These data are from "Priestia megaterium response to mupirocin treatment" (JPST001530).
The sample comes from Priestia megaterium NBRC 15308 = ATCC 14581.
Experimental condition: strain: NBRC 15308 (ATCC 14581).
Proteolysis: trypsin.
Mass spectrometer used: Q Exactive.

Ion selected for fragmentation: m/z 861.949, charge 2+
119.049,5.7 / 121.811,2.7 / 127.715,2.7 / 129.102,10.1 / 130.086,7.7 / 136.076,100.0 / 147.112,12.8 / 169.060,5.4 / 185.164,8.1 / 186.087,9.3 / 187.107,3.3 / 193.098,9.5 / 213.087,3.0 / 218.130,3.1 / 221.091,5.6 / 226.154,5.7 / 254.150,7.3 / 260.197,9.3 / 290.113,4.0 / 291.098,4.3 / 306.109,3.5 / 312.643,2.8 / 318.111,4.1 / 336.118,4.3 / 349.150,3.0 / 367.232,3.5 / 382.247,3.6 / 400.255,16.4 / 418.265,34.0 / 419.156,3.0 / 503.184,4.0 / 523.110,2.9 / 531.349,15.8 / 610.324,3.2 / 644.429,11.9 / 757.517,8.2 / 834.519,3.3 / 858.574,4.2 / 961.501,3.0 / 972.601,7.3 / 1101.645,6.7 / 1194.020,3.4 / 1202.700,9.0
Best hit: DGYGQTENTLLIGTLK (confidence 99%)
Molecular formula: C75H123N19O27
Share of listed intensity explained: 77%
Bonds covered: 11 of 15
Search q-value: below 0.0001
Organism: Priestia megaterium
Precursor neutral mass: 1721.883 Da
Fragment matches:
y1 +K 147.112
y2 +L 260.197
y4 +GT 418.265
y5 +I 531.349
y6 +L 644.429
y7 +L 757.517
y8 +T 858.574
y9 +N 972.601
y10 +E 1101.645
y11 +T 1202.700
b3 +DGY 336.118
y1-H2O 129.102
y1-NH3 130.086
y4-H2O 400.255
b3-H2O 318.111
b5-H2O 503.184
int(GQ) 186.087
int(GY-CO) 193.098
int(GY) 221.091
int(YGQ) 349.150
imm. Y 136.076